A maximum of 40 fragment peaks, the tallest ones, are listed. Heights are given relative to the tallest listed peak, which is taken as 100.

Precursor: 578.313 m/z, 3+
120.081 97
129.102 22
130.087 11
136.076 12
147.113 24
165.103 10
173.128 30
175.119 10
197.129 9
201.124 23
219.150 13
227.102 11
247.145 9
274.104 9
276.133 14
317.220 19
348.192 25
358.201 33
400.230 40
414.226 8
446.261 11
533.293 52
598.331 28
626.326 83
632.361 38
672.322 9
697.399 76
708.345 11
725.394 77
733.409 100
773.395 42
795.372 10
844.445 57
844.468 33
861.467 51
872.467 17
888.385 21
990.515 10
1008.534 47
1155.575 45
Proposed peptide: RKDPEVFQTVSEGLK (0.99)
PTMs: none | Source protein: EH domain-containing protein 3 (EHD3, Q9NZN3) | Position in protein: 12-26 | Protein's organism: Homo sapiens | Neutral mass: 1731.917 Da | Stretches of unproven order: R1-D3, P4-E5, G13-L14
Ions assigned: 120.081 immonium F, 129.102 y1-H2O, 130.087 y1-NH3, 147.113 y1, 173.128 int(TV-CO), 201.124 int(TV), 219.150 int(VF-CO), 227.102 int(PE), 247.145 int(VF), 274.104 int(SEG), 276.133 int(FQ), 317.220 y3, 358.201 y7-H2O(2+), 400.230 b3, 446.261 y4, 533.293 y5, 598.331 a5, 626.326 b5, 632.361 y6, 697.399 a6, 725.394 b6, 733.409 y7, 844.445 y8-NH3, 844.468 a7, 861.467 y8, 872.467 b7, 1008.534 y9

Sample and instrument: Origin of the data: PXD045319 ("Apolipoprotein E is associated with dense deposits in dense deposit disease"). The sample material stems from Homo sapiens. Sample details: material: laser-microdissected glomeruli (FFPE kidney biopsy). Proteins were proteolysed with trypsin.